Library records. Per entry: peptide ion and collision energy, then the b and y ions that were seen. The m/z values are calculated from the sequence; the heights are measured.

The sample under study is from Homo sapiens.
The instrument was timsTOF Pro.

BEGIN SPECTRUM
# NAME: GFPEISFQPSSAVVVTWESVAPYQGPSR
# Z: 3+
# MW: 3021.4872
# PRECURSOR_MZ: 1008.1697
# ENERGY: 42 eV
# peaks
1) 359.204; 13 y3
2) 402.704; 33 y7²⁺
3) 416.225; 25 y4
4) 544.277; 16 b5
5) 544.284; 24 y5
6) 631.309; 5 b6
7) 739.357; 17 y13²⁺
8) 778.377; 13 b7
9) 804.400; 100 y7
10) 875.437; 62 y8
11) 906.436; 33 b8
12) 974.505; 17 y9
13) 1003.488; 10 b9
14) 1059.037; 14 y20²⁺
15) 1061.537; 33 y10
16) 1190.580; 25 y11
17) 1248.589; 6 b12
18) 1347.658; 12 b13
19) 1376.659; 27 y12
20) 1446.726; 21 b14
21) 1477.707; 16 y13
22) 1545.795; 22 b15
END SPECTRUM

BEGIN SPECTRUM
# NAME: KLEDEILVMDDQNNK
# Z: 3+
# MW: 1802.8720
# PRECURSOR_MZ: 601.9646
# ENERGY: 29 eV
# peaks
1) 432.679; 100 y7²⁺
2) 486.256; 55 b4
3) 503.257; 57 y4
4) 615.298; 28 b5
5) 618.284; 76 y5
6) 728.383; 45 b6
7) 733.311; 43 y6
8) 841.467; 63 b7
9) 864.352; 73 y7
10) 940.535; 64 b8
11) 963.420; 52 y8
12) 1076.504; 34 y9
13) 1186.602; 33 b10
END SPECTRUM

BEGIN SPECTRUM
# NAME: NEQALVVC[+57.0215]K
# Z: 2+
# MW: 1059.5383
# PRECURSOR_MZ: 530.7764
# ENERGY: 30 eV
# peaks
1) 307.143; 37 y2
2) 406.212; 100 y3
3) 443.188; 45 b4
4) 505.280; 70 y4
5) 556.273; 68 b5
6) 618.364; 50 y5
7) 655.341; 65 b6
8) 689.401; 71 y6
9) 817.460; 76 y7
END SPECTRUM

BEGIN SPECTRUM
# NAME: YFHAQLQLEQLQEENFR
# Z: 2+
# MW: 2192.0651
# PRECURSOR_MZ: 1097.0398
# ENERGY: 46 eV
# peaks
1) 436.230; 59 y3
2) 448.198; 100 b3
3) 519.235; 71 b4
4) 565.273; 72 y4
5) 647.294; 76 b5
6) 694.315; 68 y5
7) 760.378; 63 b6
8) 822.374; 72 y6
9) 888.436; 64 b7
10) 935.458; 37 y7
11) 1063.517; 74 y8
12) 1192.559; 25 y9
13) 1433.702; 41 y11
END SPECTRUM

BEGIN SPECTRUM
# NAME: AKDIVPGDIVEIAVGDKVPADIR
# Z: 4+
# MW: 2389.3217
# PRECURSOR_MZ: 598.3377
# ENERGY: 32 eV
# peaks
1) 286.164; 69 y5²⁺
2) 288.203; 67 y2
3) 315.166; 92 b3
4) 428.250; 47 b4
5) 474.267; 34 y4
6) 527.319; 59 b5
7) 535.304; 67 y10²⁺
8) 570.822; 72 y11²⁺
9) 571.320; 56 y5
10) 627.364; 51 y12²⁺
11) 670.388; 35 y6
12) 691.886; 72 y13²⁺
13) 739.417; 32 b15²⁺
14) 741.420; 34 y14²⁺
15) 796.420; 39 b8
16) 798.483; 46 y7
17) 883.986; 42 y17²⁺
18) 909.504; 35 b9
19) 910.512; 32 b18²⁺
20) 913.510; 39 y8
21) 932.512; 100 y18²⁺
22) 970.532; 41 y9
END SPECTRUM

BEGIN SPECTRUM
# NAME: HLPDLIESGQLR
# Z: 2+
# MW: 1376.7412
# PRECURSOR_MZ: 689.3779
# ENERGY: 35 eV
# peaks
1) 416.262; 59 y3
2) 560.315; 14 y5
3) 689.358; 11 y6
4) 689.398; 53 b6
5) 802.442; 50 y7
6) 915.526; 48 y8
7) 1030.553; 51 y9
8) 1127.605; 73 y10
9) 1203.637; 14 b11
10) 1240.690; 100 y11
END SPECTRUM

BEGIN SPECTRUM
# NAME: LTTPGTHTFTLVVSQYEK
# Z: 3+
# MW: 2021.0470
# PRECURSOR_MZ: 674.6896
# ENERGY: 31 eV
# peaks
1) 405.211; 36 b8²⁺
2) 439.219; 51 y3
3) 567.277; 44 y4
4) 654.309; 10 y5
5) 726.380; 100 y12²⁺
6) 753.378; 40 y6
7) 792.425; 89 b15²⁺
8) 852.446; 17 y7
9) 853.941; 82 y15²⁺
10) 904.465; 64 y16²⁺
11) 954.989; 5 y17²⁺
12) 956.484; 53 b9
13) 1057.531; 30 b10
14) 1066.578; 34 y9
15) 1170.615; 49 b11
16) 1269.684; 19 b12
END SPECTRUM

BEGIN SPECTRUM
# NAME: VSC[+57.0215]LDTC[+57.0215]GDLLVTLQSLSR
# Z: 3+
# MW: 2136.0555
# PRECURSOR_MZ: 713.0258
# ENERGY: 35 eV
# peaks
1) 347.138; 37 b3
2) 375.235; 52 y3
3) 452.267; 55 y8²⁺
4) 462.267; 33 y4
5) 575.249; 48 b5
6) 590.326; 58 y5
7) 676.297; 28 b6
8) 703.410; 41 y6
9) 804.457; 59 y7
10) 836.328; 29 b7
11) 893.349; 46 b8
12) 903.526; 80 y8
13) 975.985; 42 y17²⁺
14) 1008.376; 61 b9
15) 1016.610; 52 y9
16) 1121.460; 100 b10
17) 1234.544; 26 b11
18) 1244.721; 27 y11
END SPECTRUM

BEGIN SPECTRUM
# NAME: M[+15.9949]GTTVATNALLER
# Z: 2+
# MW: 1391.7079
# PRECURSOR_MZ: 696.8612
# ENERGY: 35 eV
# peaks
1) 304.162; 100 y2
2) 506.228; 97 b5
3) 530.330; 86 y4
4) 816.457; 73 y7
5) 887.495; 64 y8
6) 1087.611; 23 y10
END SPECTRUM

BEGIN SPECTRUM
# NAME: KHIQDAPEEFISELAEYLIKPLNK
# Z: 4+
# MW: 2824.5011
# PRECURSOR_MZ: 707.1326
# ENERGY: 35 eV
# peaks
1) 471.293; 45 y4
2) 524.757; 88 b9²⁺
3) 559.334; 100 y9²⁺
4) 693.368; 62 b6
5) 712.472; 68 y6
6) 759.432; 72 y13²⁺
7) 815.974; 81 y14²⁺
8) 825.556; 62 y7
9) 954.030; 53 y16²⁺
10) 988.619; 30 y8
11) 1048.506; 28 b9
12) 1117.662; 43 y9
13) 1195.574; 35 b10
14) 1308.658; 7 b11
END SPECTRUM

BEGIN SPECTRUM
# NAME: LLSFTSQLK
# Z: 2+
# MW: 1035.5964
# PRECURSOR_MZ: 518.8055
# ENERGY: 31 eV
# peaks
1) 388.255; 47 y3
2) 475.287; 30 y4
3) 576.335; 26 y5
4) 723.404; 8 y6
5) 810.436; 100 y7
6) 923.520; 36 y8
END SPECTRUM

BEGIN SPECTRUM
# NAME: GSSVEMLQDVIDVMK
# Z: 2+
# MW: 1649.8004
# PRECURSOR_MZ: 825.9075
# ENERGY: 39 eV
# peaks
1) 331.161; 93 b4
2) 460.204; 100 b5
3) 492.249; 93 y4
4) 591.244; 73 b6
5) 605.333; 88 y5
6) 704.328; 44 b7
7) 819.428; 90 y7
8) 832.387; 95 b8
9) 947.487; 56 y8
10) 1060.571; 24 y9
11) 1191.611; 49 y10
12) 1320.654; 94 y11
END SPECTRUM